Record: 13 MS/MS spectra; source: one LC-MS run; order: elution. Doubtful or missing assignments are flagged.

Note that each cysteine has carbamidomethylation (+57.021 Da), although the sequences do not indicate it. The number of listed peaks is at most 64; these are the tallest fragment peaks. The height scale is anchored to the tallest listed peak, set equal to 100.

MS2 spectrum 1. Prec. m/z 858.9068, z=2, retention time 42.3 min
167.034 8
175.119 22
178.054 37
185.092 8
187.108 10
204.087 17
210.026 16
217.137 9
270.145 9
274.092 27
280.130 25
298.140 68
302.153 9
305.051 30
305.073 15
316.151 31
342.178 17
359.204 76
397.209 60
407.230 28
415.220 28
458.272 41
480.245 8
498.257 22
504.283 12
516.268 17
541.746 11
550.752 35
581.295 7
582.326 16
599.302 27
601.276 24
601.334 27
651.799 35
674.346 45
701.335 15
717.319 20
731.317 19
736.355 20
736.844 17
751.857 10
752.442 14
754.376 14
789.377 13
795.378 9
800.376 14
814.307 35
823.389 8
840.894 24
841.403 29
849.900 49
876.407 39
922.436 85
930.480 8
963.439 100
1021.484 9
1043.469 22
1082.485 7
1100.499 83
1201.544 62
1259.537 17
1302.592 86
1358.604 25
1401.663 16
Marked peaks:
- y1 +R, 175.119
- y3 +PS, 359.204
- y4 +V, 458.272
- y6 +SE, 674.346
- y7 +D, 789.377
- y8 +S, 876.407
- y9 +S, 963.439
- y10 +H, 1100.499
- y10(2+), 550.752
- y11 +T, 1201.544
- y11(2+), 601.276
- y12 +T, 1302.592
- y12(2+), 651.799
- y13 +V, 1401.663
- y13(2+), 701.335
- y14(2+) +T, 751.857
- y15(2+) +S, 795.378
- b3 +[Formyl]-VST, 316.151
- b4 +V, 415.220
- b5 +T, 516.268
- b7 +TH, 754.376
- b8 +S, 841.403
- b10 +SD, 1043.469
- b12 +SE, 1259.537
- b13 +V, 1358.604
- y3-NH3, 342.178
- y10-H2O, 1082.485
- y10-H2O(2+), 541.746
- b3-H2O, 298.140
- b4-H2O, 397.209
- b5-H2O, 498.257
- b6-H2O, 599.302
- b8-H2O, 823.389
- a2, 187.108
- prec-H2O(2+), 849.900
- PS internal, 185.092
First choice: [Formyl]-VSTVTTHSSDSEVPSR
Est. probability: 0.80
Next best: VS[Formyl]TVTTHSSDSEVPSR, 0.05
The fragments leave the site open.

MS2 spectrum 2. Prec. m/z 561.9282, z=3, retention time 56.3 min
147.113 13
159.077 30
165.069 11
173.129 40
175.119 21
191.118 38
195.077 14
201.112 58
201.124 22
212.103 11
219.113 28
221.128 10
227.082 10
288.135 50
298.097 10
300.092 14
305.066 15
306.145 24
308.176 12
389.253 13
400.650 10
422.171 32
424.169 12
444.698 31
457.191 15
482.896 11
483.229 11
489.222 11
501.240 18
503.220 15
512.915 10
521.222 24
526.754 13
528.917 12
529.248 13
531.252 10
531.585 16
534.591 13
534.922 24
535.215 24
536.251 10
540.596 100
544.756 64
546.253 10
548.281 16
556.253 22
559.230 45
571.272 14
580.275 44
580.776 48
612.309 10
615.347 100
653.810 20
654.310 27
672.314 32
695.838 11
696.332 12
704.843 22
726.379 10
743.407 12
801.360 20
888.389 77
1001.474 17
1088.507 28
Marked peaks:
- y1 +R, 175.119
- y3 +TL, 389.253
- y5 +PE, 615.347
- y5(2+), 308.176
- y6 +Q, 743.407
- y12(2+), 704.843
- y13(3+) +Q, 512.915
- y6-NH3, 726.379
- y12-H2O(2+), 695.838
- y12-NH3(2+), 696.332
- b2-CH4SO, 212.103
- prec-CH4SO(3+), 540.596
- prec-NH3(3+), 556.253
First choice: M[Oxidation]QQVEASLQPETLR and a calcium ion in place of two protons (+37.947 Da), position not fixed by the fragments
Est. probability: 0.40

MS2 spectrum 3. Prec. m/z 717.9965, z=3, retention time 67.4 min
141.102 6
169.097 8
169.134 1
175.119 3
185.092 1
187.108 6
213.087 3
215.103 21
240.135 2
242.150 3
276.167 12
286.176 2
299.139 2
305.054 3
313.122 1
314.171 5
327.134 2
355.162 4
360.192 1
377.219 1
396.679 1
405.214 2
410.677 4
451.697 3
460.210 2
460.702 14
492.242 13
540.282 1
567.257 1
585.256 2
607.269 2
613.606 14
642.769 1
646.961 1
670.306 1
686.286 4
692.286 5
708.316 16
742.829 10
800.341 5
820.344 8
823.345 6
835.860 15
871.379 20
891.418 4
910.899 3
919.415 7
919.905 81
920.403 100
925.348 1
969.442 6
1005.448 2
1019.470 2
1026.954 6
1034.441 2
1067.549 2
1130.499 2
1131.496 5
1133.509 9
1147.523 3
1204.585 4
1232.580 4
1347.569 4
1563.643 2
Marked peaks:
- y1 +R, 175.119
- y2 +T, 276.167
- y3 +E, 405.214
- y4 +S, 492.242
- y5 +D, 607.269
- y6 +T, 708.316
- y7 +D, 823.345
- y8 +P, 920.403
- y8(2+), 460.702
- y9 +V, 1019.470
- y10 +Q, 1147.523
- y11(2+) +D[Cation:Na], 642.769
- y12(2+) +S, 686.286
- y13(2+) +L, 742.829
- y14(2+) +D, 800.341
- y15(2+) +A, 835.860
- y16(2+) +A, 871.379
- y17(2+) +P, 919.905
- y17(3+), 613.606
- y18(2+) +V, 969.442
- y19(2+) +D, 1026.954
- b2 +VD, 215.103
- b3 +V, 314.171
- b10, 1005.448
- b11 +Q, 1133.509
- b12 +V, 1232.580
- y8-H2O(2+), 451.697
- y10-NH3, 1130.499
- y17-H2O(2+), 910.899
- a2, 187.108
- a3, 286.176
- a12, 1204.585
- PA-CO internal, 141.102
- PA internal, 169.097
- PD-CO internal, 185.092
- PD internal, 213.087
- PAA internal, 240.135
- PAAD internal, 355.162
First choice: VDVPAADLSDQVPDTDSETR with a sodium ion in place of a proton (+21.982 Da) (unlocalised)
Est. probability: 0.90

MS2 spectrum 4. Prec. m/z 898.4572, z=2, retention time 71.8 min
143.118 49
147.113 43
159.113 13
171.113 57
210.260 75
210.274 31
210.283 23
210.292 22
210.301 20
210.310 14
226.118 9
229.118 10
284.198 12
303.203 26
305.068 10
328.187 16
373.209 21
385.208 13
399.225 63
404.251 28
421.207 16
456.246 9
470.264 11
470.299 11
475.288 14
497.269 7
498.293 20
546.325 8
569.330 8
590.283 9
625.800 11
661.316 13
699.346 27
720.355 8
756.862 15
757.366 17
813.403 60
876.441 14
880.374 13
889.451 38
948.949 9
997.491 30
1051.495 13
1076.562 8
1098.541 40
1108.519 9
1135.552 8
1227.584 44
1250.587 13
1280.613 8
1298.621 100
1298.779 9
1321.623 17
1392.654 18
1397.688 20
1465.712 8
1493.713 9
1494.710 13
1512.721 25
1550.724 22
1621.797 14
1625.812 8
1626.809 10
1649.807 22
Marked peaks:
- y1 +K, 147.113
- y3 +GV, 303.203
- y4 +T, 404.251
- y5 +A, 475.288
- y6 +A, 546.325
- y11, 997.491
- y12 +T, 1098.541
- y13 +E, 1227.584
- y14 +A, 1298.621
- y15 +V, 1397.688
- y15(2+), 699.346
- y16 +D, 1512.721
- y16(2+), 756.862
- y17 +L, 1625.812
- y17(2+), 813.403
- b2 +AV, 171.113
- b3 +L, 284.198
- b4 +D, 399.225
- b5 +V, 498.293
- b6 +A, 569.330
- b11, 1108.519
- b13 +AA, 1250.587
- b14 +A, 1321.623
- b15 +A, 1392.654
- b16 +T, 1493.713
- b17 +G, 1550.724
- b18 +V, 1649.807
- y14-H2O, 1280.613
- y16-H2O, 1494.710
- a2, 143.118
- a5, 470.299
- a16, 1465.712
- a18, 1621.797
- prec-H2O(2+), 889.451
- LD internal, 229.118
- VLD internal, 328.187
- y16(2+)+i, 757.366
- y17+i, 1626.809
First choice: AVLDVAETGTEAAAATGVK with a sodium ion in place of a proton (+21.982 Da); the site is not settled
Est. probability: 0.90

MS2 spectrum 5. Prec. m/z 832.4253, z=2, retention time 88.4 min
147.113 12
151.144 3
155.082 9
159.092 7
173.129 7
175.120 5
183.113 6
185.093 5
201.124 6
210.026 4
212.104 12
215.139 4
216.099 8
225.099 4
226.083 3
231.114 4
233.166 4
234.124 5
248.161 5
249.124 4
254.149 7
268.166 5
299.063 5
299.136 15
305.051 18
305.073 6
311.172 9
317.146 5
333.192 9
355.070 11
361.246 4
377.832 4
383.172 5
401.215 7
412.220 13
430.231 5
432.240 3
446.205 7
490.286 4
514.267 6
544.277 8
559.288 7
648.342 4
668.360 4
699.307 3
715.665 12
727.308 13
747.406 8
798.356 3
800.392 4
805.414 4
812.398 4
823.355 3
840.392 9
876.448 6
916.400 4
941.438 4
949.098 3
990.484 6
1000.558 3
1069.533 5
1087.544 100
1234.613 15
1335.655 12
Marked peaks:
- y1 +K, 147.113
- y2 +T, 248.161
- y3 +I, 361.246
- y4 +E, 490.286
- y7 +D[Dehydrated]FA, 805.414
- y8 +A, 876.448
- y9 +N, 990.484
- y10 +P, 1087.544
- y10(2+), 544.277
- y11 +F, 1234.613
- y12 +T, 1335.655
- b2 +LS, 201.124
- b4 +QT, 430.231
- y10-H2O, 1069.533
- b2-H2O, 183.113
- b3-H2O, 311.172
- b4-H2O, 412.220
- b5-H2O, 559.288
- a2, 173.129
- PN internal, 212.104
- IT internal, 215.139
- SQ internal, 216.099
- TF-H2O internal, 231.114
- TF internal, 249.124
- SQT-H2O internal, 299.136
- SQT internal, 317.146
First choice: LSQTFPNAD[Dehydrated]FAEITK
Est. probability: 0.85
Precursor error: +6.4 ppm
Order taken from the database: L1-S2, D9-A11

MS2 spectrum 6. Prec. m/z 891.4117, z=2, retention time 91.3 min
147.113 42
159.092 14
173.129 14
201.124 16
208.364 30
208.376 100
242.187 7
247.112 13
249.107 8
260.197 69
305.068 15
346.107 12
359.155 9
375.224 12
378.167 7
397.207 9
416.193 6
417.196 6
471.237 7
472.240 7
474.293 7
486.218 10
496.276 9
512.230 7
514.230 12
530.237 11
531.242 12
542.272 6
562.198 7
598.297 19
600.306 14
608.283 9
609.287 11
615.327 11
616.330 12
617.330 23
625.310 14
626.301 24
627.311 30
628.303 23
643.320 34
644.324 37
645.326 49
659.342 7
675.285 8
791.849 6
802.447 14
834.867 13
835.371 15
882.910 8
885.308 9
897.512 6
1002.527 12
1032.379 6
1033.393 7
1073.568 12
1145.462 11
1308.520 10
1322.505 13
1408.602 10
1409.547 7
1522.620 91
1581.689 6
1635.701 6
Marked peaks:
- y1 +K, 147.113
- y2 +I, 260.197
- y3 +D, 375.224
- y4 +V, 474.293
- y7 +FLY, 897.512
- y13, 1581.689
- y14(2+) +S, 834.867
- b2 +LS, 201.124
- b8, 885.308
- b9 +F, 1032.379
- b10 +L, 1145.462
- b11 +Y, 1308.520
- b13 +VD, 1522.620
- b14 +I, 1635.701
- y2-H2O, 242.187
- a2, 173.129
- YVD internal, 378.167
- y14(2+)+i, 835.371
First choice: LSSSDEEDFLYVDIK, carrying a sodium ion in place of a proton (+21.982 Da) at an undetermined site
Est. probability: 0.90

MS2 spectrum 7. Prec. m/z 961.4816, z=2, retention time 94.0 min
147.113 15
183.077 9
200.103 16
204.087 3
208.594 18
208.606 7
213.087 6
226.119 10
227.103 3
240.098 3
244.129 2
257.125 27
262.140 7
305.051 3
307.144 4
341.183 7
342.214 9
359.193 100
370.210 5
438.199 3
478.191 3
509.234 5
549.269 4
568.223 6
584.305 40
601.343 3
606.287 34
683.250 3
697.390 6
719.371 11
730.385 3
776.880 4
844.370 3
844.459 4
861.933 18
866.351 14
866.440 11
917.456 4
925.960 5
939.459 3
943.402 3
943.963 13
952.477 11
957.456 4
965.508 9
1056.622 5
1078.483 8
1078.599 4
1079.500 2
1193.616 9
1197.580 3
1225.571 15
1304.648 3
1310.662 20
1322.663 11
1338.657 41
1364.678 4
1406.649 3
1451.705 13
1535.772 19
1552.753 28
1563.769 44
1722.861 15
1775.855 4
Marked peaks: nothing assigned
First choice: unknown

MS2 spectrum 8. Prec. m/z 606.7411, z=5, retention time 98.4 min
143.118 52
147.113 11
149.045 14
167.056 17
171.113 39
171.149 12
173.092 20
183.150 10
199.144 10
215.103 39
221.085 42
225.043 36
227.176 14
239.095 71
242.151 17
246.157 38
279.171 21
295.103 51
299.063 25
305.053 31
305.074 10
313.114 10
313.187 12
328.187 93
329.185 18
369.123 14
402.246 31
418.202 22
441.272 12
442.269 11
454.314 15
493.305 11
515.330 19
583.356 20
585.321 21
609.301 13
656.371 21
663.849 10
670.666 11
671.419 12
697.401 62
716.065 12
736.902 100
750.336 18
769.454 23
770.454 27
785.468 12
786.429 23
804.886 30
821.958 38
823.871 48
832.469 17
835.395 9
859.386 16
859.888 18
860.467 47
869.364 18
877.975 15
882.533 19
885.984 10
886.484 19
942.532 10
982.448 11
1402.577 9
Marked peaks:
- y1 +K, 147.113
- y12(2+), 736.902
- y13(2+) +V, 786.429
- y14(2+) +A, 821.958
- y15(2+) +Q, 885.984
- y16(2+) +L, 942.532
- b4, 454.314
- b5 +E, 583.356
- b6 +N, 697.401
- b7 +Y, 860.467
- a7, 832.469
- ALQ internal, 313.187
- y15(2+)+i, 886.484
First choice: RLALENYITALQAVPPRPHHVFNMLK via the M+1 peak
Est. probability: 0.90
Order taken from the database: R1-L4, I8-A10, P15-L25

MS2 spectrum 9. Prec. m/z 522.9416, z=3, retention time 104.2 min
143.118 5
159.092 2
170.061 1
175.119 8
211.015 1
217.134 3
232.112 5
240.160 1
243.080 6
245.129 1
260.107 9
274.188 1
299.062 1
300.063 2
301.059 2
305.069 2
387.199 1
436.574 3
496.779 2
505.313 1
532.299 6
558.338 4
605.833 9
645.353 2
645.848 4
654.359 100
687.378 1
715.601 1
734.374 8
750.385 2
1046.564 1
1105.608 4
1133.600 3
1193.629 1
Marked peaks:
- y1 +R, 175.119
- y2 +V, 274.188
- y5 +NGI, 558.338
- y9(2+), 496.779
- y10(2+) +A, 532.299
- y11(2+) +F, 605.833
- y12(2+) +P, 654.359
- y12(3+), 436.574
- y13(2+) +C, 734.374
- b2 +VC, 260.107
- y10-NH3, 1046.564
- y11-NH3, 1193.629
- y12-H2O(2+), 645.353
- y12-NH3(2+), 645.848
- a2, 232.112
- PF-CO internal, 217.134
- PF internal, 245.129
First choice: VCPFAGILENGIVR with a sodium ion in place of a proton (+21.982 Da); the site is not settled
Est. probability: 0.90

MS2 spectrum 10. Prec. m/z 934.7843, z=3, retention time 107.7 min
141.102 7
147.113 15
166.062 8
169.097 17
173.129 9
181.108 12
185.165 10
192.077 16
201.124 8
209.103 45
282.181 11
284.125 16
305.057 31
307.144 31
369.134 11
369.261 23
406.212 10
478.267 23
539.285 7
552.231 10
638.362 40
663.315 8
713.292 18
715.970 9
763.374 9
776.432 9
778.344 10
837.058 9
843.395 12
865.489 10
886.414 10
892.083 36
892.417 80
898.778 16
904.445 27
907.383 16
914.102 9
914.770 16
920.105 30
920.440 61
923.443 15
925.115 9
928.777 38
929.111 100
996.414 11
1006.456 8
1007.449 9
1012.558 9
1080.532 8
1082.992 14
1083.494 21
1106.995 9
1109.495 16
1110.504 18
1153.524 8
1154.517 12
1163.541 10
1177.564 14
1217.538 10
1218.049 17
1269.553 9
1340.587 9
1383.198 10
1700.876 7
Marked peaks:
- y1 +K, 147.113
- y4 +PSF, 478.267
- y7 +GQL, 776.432
- y9(2+) +CE[Cation:K], 552.231
- y18(2+), 1082.992
- y21(2+) +PGD, 1217.538
- b3 +LVR, 369.261
- b6 +PGD, 638.362
- b8 +IN, 865.489
- b9 +F, 1012.558
- a2, 185.165
- prec-H2O(3+), 928.777
- prec-NH3(3+), 929.111
- y18(2+)+i, 1083.494
- y21(2+)+i, 1218.049
First choice: LVRPGDINFLACTLECEGQLPSFK with a potassium ion in place of a proton (+37.956 Da) (unlocalised)
Est. probability: 0.40

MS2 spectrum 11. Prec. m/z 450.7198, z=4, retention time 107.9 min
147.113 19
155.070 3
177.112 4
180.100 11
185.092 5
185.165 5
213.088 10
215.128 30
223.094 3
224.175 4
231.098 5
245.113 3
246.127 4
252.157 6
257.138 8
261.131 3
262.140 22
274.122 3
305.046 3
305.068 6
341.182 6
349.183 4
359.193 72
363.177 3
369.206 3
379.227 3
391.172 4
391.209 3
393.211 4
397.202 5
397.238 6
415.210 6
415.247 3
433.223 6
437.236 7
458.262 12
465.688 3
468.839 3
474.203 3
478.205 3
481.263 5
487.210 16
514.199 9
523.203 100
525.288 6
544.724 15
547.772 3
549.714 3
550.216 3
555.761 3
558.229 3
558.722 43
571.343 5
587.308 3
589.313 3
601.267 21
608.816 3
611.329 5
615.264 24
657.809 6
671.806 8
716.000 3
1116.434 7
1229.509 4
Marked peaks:
- y1 +K, 147.113
- y2 +D, 262.140
- y3 +P, 359.193
- y3(2+), 180.100
- y4 +V, 458.262
- y5 +L, 571.343
- b2 +CL, 274.122
- b10, 1116.434
- b11 +L, 1229.509
- y2-NH3, 245.113
- y3-H2O, 341.182
- a2, 246.127
First choice: CLVGEFVSDALLVPDK and a calcium ion in place of two protons (+37.947 Da), position not fixed by the fragments
Est. probability: 0.40

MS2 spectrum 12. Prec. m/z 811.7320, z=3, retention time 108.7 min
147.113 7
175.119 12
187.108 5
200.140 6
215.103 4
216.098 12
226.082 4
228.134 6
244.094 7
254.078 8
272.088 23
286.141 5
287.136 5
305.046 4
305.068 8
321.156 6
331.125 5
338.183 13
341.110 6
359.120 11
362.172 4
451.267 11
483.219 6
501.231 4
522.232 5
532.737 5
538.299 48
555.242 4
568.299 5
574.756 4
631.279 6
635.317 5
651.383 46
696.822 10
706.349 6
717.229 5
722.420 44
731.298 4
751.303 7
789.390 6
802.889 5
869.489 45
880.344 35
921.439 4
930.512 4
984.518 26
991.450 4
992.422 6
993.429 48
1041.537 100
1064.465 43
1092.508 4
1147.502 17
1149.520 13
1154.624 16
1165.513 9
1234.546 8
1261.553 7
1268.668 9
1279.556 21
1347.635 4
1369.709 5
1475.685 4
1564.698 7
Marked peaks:
- y1 +R, 175.119
- y2 +Y, 338.183
- y3 +L, 451.267
- y4 +S, 538.299
- y5 +I, 651.383
- y6 +A, 722.420
- y7 +F, 869.489
- y8 +D, 984.518
- y9 +G, 1041.537
- y10 +L, 1154.624
- y11 +N, 1268.668
- y12 +T, 1369.709
- b2 +[Formyl]-DQ, 272.088
- b3 +S, 359.120
- b7, 751.303
- b8 +E, 880.344
- b9 +I, 993.429
- b10 +A, 1064.465
- b10(2+), 532.737
- b11 +T, 1165.513
- b12 +N, 1279.556
- b13(2+) +L, 696.822
- b15 +GD, 1564.698
- y2-NH3, 321.156
- b2-H2O, 254.078
- b3-H2O, 341.110
- b11-H2O, 1147.502
- b12-H2O, 1261.553
- b12-H2O(2+), 631.279
- a2, 244.094
- a3, 331.125
- NL-CO internal, 200.140
- QS internal, 216.098
- NL internal, 228.134
- LGD internal, 286.141
- ATN internal, 287.136
- PASHE internal, 522.232
- PASHEI internal, 635.317
First choice: [Formyl]-DQSPASHEIATNLGDFAISLYR
Est. probability: 0.60
Next best: DQS[Formyl]PASHEIATNLGDFAISLYR, 0.15
The fragments leave the site open.

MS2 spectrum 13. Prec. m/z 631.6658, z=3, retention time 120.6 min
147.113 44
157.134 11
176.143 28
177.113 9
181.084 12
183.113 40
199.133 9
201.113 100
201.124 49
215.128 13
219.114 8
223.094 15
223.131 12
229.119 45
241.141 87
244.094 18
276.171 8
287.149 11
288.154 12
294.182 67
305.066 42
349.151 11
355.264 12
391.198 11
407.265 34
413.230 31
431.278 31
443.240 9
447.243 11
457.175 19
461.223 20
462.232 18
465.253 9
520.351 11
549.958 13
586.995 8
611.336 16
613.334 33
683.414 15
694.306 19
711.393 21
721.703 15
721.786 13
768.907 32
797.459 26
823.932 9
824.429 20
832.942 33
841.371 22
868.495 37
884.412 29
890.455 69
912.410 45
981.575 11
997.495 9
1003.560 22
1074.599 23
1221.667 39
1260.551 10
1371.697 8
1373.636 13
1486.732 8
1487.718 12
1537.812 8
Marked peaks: nothing assigned
First choice: no confident match

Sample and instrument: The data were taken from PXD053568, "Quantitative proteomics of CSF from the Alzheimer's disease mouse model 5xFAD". Species sampled: Mus musculus. 5 µL CSF digested with LysC/trypsin in ammonium bicarbonate with deoxycholate, reduced and alkylated, STAGE-tip C18 desalting; EASY-nLC 1000, 120 min gradient, Q Exactive HF, DDA and DIA; label-free quantification. Sample details: material: cerebrospinal fluid. Enzymatic digestion was performed using trypsin. Fragmentation by HCD; spectra measured on Q Exactive HF.